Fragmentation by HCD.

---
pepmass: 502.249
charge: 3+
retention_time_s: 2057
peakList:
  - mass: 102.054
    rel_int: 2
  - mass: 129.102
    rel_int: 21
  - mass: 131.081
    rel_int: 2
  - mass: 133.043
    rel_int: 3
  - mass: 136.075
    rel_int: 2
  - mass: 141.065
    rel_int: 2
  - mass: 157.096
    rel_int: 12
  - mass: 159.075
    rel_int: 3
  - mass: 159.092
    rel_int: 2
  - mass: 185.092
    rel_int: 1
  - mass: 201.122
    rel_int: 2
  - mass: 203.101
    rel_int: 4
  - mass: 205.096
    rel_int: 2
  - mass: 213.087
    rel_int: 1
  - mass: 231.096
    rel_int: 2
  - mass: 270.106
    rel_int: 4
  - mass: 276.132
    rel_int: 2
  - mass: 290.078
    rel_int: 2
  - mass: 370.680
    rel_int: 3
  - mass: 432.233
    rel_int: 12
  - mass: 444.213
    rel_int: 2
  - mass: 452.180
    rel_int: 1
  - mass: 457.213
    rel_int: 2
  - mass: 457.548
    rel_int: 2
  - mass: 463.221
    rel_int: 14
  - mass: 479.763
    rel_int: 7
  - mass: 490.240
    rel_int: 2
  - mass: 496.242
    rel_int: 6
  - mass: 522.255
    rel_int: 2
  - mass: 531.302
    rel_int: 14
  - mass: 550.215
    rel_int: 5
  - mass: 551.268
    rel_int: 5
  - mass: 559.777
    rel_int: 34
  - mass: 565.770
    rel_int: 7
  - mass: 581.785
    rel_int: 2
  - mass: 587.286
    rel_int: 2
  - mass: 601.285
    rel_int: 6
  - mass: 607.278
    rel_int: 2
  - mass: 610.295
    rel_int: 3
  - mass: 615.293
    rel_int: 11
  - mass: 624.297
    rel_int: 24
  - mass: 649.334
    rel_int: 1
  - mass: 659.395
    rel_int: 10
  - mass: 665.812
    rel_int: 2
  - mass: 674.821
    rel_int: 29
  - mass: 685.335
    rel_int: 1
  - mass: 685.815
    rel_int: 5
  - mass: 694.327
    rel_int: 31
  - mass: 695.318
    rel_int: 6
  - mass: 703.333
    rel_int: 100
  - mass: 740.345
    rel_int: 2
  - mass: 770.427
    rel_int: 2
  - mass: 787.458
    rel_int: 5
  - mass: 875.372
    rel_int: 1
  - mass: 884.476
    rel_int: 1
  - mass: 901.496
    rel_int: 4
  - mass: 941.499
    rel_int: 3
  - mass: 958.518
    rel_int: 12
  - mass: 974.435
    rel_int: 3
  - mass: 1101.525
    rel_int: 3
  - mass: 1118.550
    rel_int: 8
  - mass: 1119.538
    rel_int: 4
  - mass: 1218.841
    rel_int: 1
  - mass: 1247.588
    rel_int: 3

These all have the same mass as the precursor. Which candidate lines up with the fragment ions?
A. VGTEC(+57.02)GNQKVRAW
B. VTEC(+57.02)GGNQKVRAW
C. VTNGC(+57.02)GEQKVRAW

Option A. Matched b and y fragment ions: 17 for A, 12 for B and 9 for C.

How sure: 0.99
Fragment ions: y12^2 703.333 | y9^2 559.777 | y12-H2O^2 694.327 | y11^2 674.821 | y10^2 624.297 | a2 129.102 | y4 531.302 | y3 432.233 | b2 157.096 | y8 958.518 | y10-H2O^2 615.293 | y5 659.395 | y9 1118.550 | y8^2 479.763 | p-H2O^3 496.242 | y6 787.458 | y9-NH3^2 551.268 | y7 901.496 | int TE-CO 203.101 | Imm-C(cam) 133.043 | int GT 159.075 | y8-NH3 941.499 | b9 974.435 | y10 1247.588 | y9-NH3 1101.525 | int GT-CO 131.081 | int TE 231.096 | y11-H2O^2 665.812 | y1 205.096 | Imm-E 102.054 | int GT-H2O 141.065 | Imm-W 159.092 | int EC(+57.02) 290.078 | y6-NH3 770.427 | y2 276.132 | int TE-H2O 213.087 | y7-NH3 884.476